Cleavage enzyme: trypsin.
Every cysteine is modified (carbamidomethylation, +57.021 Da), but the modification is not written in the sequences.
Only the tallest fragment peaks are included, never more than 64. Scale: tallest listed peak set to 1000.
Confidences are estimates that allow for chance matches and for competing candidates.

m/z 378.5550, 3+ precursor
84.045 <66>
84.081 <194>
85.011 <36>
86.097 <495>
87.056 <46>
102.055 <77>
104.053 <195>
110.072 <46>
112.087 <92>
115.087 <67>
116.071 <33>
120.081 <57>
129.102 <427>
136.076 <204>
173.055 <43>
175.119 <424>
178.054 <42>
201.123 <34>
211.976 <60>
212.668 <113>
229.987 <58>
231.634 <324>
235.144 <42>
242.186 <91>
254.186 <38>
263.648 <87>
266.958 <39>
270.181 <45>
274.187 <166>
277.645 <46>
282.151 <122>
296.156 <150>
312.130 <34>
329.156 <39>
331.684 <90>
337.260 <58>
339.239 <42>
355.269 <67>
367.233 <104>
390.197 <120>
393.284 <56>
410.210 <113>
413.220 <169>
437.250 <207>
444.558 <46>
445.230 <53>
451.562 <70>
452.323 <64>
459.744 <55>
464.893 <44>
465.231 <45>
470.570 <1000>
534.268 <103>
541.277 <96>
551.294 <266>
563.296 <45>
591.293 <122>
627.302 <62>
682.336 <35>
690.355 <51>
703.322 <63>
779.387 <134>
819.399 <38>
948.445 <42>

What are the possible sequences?
LKLPMNYVR
Certainty: near certain

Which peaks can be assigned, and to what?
{"84.081": "immonium K-17", "86.097": "immonium L/I", "87.056": "immonium N", "104.053": "immonium M", "112.087": "immonium R-17", "136.076": "immonium Y", "175.119": "y1", "242.186": "b2", "274.187": "y2", "337.260": "b3-18", "339.239": "KLP internal", "355.269": "b3", "390.197": "y6^2+", "437.250": "y3", "452.323": "b4", "534.268": "y4-17", "551.294": "y4", "682.336": "y5", "779.387": "y6"}

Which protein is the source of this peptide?
Orotate phosphoribosyltransferase (pyrE, P65916), residues 86 to 94.